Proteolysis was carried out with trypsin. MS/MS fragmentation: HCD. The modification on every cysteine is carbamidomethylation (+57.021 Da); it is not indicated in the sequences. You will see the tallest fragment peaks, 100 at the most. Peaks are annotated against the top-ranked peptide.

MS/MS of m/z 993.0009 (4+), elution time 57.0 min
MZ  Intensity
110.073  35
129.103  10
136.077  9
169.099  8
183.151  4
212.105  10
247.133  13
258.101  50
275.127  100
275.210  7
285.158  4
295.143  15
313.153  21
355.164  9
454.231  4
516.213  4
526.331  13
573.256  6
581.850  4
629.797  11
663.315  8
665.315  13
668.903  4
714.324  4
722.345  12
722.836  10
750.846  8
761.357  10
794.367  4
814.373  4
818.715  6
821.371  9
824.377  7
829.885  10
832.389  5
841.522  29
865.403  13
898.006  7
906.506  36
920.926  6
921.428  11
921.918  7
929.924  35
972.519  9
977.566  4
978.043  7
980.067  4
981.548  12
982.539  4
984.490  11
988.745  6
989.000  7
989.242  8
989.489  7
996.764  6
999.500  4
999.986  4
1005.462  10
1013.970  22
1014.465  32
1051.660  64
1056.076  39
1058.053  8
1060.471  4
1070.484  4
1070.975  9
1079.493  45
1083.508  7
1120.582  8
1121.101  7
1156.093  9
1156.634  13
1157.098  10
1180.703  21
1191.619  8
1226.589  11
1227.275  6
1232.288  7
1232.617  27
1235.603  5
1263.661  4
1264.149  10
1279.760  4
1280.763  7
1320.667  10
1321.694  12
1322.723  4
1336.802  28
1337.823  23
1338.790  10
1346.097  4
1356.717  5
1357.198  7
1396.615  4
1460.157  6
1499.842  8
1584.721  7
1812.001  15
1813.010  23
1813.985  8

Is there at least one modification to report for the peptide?
No, none.

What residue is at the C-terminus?
K, lysine.

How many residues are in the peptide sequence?
Residue count: 37.

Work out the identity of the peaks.
* 275.210 = y2
* 841.522 = y7
* 1051.660 = y9
* 526.331 = y9^2+
* 1180.703 = y10
* 1279.760 = y11
* 1336.802 = y12
* 668.903 = y12^2+
* 1499.842 = y13
* 1812.001 = y16
* 906.506 = y16^2+
* 1056.076 = y19^2+
* 1120.582 = y20^2+
* 1191.619 = y22^2+
* 1263.661 = y24^2+
* 1320.667 = y25^2+
* 1232.288 = y35^3+
* 275.127 = b2
* 573.256 = b5
* 629.797 = b11^2+
* 665.315 = b12^2+
* 722.345 = b13^2+
* 750.846 = b14^2+
* 794.367 = b15^2+
* 829.885 = b16^2+
* 865.403 = b17^2+
* 929.924 = b18^2+
* 1013.970 = b20^2+
* 1079.493 = b21^2+
* 129.103 = y1-H2O
* 581.850 = y10-H2O^2+
* 1070.484 = b9-H2O
* 821.371 = b16-NH3^2+
* 920.926 = b18-H2O^2+
* 1005.462 = b20-NH3^2+
* 1070.975 = b21-NH3^2+
* 247.133 = a2
* 988.745 = p-NH3^4+
* 169.099 = int(PA)
* 212.105 = int(PN)
* 295.143 = int(PNT-H2O)
* 313.153 = int(PNT)
* 355.164 = int(PQE)
* 454.231 = int(PQEV)
* 110.073 = immonium H
* 136.077 = immonium Y
* 921.428 = b18-H2O^2+ M+1
* 989.000 = p-NH3^4+ M+1
* 989.242 = p-NH3^4+ M+2
* 989.489 = p-NH3^4+ M+3
* 1014.465 = b20^2+ M+1
* 1232.617 = y35^3+ M+1
* 1813.010 = y16 M+1

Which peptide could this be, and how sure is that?
HHPSNKEEEGLANGSAAEPAMPNTYGVEPLPQEVLKK 99%

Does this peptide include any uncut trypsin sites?
Yes, 2: after K6 and K36.

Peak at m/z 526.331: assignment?
m/z 526.331 corresponds to y9^2+, i.e. the last 9 residues (PLPQEVLKK), charge 2+.